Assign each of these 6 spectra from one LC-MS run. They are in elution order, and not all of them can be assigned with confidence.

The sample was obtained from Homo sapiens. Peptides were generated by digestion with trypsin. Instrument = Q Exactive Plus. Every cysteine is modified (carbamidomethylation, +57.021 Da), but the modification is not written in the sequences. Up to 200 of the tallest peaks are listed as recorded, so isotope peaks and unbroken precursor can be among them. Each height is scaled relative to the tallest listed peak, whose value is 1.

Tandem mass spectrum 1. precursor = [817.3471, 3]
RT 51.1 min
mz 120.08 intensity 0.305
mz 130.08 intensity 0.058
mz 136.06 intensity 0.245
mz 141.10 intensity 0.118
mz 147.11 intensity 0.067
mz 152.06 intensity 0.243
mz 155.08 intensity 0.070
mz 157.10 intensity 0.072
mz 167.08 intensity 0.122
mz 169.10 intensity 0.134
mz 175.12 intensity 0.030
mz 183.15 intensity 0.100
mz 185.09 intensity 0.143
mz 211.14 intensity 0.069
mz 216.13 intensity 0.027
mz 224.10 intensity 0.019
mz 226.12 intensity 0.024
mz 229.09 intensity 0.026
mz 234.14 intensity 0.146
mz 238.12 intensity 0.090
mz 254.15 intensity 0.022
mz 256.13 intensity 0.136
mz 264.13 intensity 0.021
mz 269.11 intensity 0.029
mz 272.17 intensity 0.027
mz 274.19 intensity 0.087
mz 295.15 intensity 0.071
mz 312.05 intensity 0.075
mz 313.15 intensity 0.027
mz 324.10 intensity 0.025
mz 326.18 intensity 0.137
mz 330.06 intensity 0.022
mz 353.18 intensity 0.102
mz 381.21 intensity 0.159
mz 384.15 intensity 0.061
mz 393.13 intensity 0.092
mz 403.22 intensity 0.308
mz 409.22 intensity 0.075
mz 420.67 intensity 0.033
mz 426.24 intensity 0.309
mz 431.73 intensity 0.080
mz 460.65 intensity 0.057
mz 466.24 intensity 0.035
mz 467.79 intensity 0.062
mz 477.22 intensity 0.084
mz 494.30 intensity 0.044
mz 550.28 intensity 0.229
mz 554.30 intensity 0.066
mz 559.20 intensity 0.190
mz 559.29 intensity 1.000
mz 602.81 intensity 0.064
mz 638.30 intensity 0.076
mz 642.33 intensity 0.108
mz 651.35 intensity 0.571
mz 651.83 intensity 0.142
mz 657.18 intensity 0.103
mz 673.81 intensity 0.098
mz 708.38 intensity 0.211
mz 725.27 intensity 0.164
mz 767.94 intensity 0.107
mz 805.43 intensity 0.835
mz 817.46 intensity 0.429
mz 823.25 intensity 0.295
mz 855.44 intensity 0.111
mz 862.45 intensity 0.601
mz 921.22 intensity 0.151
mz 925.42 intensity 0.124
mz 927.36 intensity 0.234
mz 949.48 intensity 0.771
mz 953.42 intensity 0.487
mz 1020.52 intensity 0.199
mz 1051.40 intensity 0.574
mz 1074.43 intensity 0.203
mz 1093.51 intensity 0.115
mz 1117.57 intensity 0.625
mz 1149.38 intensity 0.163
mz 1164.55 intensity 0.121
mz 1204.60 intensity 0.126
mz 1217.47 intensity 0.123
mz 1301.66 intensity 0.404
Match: S(ph)RS(ph)PS(ph)PSPLPSPASGPGPGAPGPR (fairly confident, 85%); else S(ph)RS(ph)PSPS(ph)PLPSPASGPGPGAPGPR (doubtful, 10%)
Same sequence; the site is what is uncertain.
Identified fragments for the leading candidate: PA-CO internal = 141.10, GP internal = 155.08, PS-CO internal = 157.10, PS-H2O internal = 167.08, PA internal = 169.10, y1 = 175.12, PL-CO internal = 183.15, PS internal = 185.09, PL internal = 211.14, PGA internal = 226.12, SPA-H2O internal = 238.12, SPA internal = 256.13, y2 = 272.17, PASG internal = 313.15, b2 = 324.10, y7^2 = 326.18, PSPA internal = 353.18, b3-H3PO4 = 393.13, y9^2 = 403.22, y4-NH3 = 409.22, y4 = 426.24, y10^2 = 431.73, y11-H2O^2 = 466.24, y13-H2O^2 = 550.28, y6 = 554.30, y13^2 = 559.29, y14^2 = 602.81, y15-H2O^2 = 642.33, b5-H3PO4 = 657.18, y8 = 708.38, y9 = 805.43, y10 = 862.45, b7-H2O = 921.22, y11 = 949.48, y12 = 1020.52, b9-H3PO4 = 1051.40, y13 = 1117.57, b9 = 1149.38, y14 = 1204.60, y15 = 1301.66

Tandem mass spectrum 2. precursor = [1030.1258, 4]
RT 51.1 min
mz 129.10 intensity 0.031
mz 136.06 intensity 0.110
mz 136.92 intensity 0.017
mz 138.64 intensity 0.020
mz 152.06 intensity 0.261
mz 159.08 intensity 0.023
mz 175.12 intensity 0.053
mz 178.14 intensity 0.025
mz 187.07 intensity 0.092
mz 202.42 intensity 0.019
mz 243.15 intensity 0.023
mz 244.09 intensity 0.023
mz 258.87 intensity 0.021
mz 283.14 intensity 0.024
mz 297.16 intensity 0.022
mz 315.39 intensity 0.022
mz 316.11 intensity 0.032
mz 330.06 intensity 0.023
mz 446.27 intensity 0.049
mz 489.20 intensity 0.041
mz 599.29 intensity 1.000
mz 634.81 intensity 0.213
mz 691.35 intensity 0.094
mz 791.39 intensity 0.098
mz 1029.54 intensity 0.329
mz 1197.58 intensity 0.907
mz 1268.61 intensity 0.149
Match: GEEDS(ph)ENES(ph)THS(ph)GNNAVS(ph)ENEAELAPNASNHMAVTR (doubtful, 20%); else GEEDS(ph)ENEST(ph)HS(ph)GNNAVS(ph)ENEAELAPNASNHMAVTR (doubtful, 10%); else GEEDS(ph)ENES(ph)T(ph)HSGNNAVS(ph)ENEAELAPNASNHMAVTR (doubtful, 10%); else GEEDSENES(ph)T(ph)HS(ph)GNNAVS(ph)ENEAELAPNASNHMAVTR (doubtful, 10%)
Same sequence; the site is what is uncertain.
Identified fragments for the leading candidate: a2 = 159.08, y1 = 175.12, b2 = 187.07, EN internal = 244.09, APN internal = 283.14, b3 = 316.11, y4 = 446.27, y11^2 = 599.29, y12^2 = 634.81, y13^2 = 691.35, y15^2 = 791.39, y11 = 1197.58, y12 = 1268.61

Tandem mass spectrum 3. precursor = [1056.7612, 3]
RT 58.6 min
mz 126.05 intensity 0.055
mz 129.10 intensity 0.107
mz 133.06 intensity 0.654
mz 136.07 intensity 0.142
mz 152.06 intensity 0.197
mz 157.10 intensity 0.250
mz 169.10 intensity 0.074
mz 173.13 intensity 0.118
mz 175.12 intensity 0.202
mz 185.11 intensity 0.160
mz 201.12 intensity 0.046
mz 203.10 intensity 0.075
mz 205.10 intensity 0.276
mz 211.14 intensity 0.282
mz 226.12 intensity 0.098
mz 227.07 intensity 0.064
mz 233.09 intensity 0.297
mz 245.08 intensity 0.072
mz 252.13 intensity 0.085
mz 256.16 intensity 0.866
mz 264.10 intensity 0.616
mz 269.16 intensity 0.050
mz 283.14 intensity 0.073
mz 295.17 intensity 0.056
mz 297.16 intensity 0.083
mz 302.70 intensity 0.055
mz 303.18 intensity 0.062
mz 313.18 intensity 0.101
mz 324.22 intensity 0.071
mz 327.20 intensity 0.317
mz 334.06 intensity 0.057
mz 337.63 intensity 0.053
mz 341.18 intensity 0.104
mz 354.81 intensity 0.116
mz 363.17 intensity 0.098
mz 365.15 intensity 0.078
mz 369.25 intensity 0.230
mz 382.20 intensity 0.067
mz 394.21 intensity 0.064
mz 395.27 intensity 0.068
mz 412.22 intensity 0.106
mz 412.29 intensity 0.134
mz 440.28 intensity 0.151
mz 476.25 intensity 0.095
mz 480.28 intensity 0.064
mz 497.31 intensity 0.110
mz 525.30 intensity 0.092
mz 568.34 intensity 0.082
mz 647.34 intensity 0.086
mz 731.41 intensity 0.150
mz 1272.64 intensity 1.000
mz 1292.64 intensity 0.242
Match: AALLAQYADVTDEEDEADEKDDS(ph)GATTMN (tentative, 55%); else AALLAQYADVT(ph)DEEDEADEKDDSGATTMN (doubtful, 20%); else AALLAQYADVTDEEDEADEKDDSGAT(ph)TMN (doubtful, 10%)
Same sequence; the site is what is uncertain.
Identified fragments for the leading candidate: y1 = 133.06, b3 = 256.16, y2 = 264.10, LAQ internal = 313.18, AQY internal = 363.17, y3 = 365.15, b4 = 369.25, a5 = 412.29, b5 = 440.28, LAQY internal = 476.25, b6 = 568.34, b7 = 731.41

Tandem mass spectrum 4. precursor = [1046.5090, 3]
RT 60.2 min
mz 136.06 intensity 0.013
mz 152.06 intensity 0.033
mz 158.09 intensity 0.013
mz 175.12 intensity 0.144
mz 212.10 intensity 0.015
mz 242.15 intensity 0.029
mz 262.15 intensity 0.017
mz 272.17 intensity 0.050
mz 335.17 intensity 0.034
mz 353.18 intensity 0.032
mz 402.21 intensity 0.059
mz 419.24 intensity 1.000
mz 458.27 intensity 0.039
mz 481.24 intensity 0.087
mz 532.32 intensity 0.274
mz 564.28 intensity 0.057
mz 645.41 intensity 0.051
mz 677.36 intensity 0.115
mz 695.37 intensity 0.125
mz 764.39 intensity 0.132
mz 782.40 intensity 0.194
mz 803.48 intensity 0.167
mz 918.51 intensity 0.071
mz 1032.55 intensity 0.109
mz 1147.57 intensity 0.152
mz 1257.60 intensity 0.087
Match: PGPTQTLSPNGENNNDIIQDNN(deam)GTIIPFR (fairly confident, 90%)
Identified fragments: y1-NH3 = 158.09, y1 = 175.12, PN internal = 212.10, IQ internal = 242.15, b4-H2O = 335.17, b4 = 353.18, y3-NH3 = 402.21, y3 = 419.24, b5 = 481.24, y4 = 532.32, b6-H2O = 564.28, y5 = 645.41, b7-H2O = 677.36, b7 = 695.37, b8-H2O = 764.39, b8 = 782.40, y7 = 803.48, y8 = 918.51, y9 = 1032.55, y10 = 1147.57

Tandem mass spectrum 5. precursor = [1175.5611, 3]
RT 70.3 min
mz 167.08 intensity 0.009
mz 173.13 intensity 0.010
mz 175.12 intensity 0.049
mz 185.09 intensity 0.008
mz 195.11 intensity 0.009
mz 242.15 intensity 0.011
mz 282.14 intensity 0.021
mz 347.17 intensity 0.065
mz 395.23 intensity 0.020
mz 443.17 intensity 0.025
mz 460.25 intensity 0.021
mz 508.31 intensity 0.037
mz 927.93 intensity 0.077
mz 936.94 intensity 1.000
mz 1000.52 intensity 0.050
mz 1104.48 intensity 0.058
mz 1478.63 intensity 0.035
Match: SLDPSEEPVDEVLQIPPSLLTCGGCQQNIGDR isolated at M+1 (tentative, 60%)
Identified fragments: PS-H2O internal = 167.08, a2 = 173.13, y1 = 175.12, PS internal = 185.09, PP internal = 195.11, LQ internal = 242.15, PPS internal = 282.14, y3 = 347.17, IPPS internal = 395.23, PSEE internal = 443.17, y4 = 460.25, PPSLL internal = 508.31, y17-H2O^2 = 927.93, y17^2 = 936.94, y10 = 1104.48, y13 = 1478.63

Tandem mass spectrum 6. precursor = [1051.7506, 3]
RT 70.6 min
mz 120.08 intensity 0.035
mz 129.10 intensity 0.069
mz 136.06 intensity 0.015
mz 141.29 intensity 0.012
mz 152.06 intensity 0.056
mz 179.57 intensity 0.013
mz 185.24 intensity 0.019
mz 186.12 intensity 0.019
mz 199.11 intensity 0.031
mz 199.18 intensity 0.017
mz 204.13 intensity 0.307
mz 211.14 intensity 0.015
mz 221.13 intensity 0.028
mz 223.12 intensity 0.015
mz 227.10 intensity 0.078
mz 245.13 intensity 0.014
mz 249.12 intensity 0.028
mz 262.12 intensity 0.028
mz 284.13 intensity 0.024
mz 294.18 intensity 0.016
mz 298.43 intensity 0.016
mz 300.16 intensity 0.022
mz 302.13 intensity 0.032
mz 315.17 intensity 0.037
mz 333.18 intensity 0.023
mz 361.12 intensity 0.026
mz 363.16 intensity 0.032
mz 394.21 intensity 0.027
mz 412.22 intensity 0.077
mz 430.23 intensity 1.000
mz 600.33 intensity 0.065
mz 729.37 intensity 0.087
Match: TFNFLENADDS(ph)DEDEENDMIEGIPEGK (fairly confident, 90%)
Identified fragments: immonium F = 120.08, y1-H2O = 129.10, y2-H2O = 186.12, PE-CO internal = 199.11, y2 = 204.13, IP internal = 211.14, a2 = 221.13, PE internal = 227.10, MI internal = 245.13, b2 = 249.12, FN internal = 262.12, PEG internal = 284.13, IEG internal = 300.16, y3-H2O = 315.17, y3 = 333.18, NDM internal = 361.12, b3 = 363.16, y4-H2O = 412.22, y4 = 430.23, y6 = 600.33, y7 = 729.37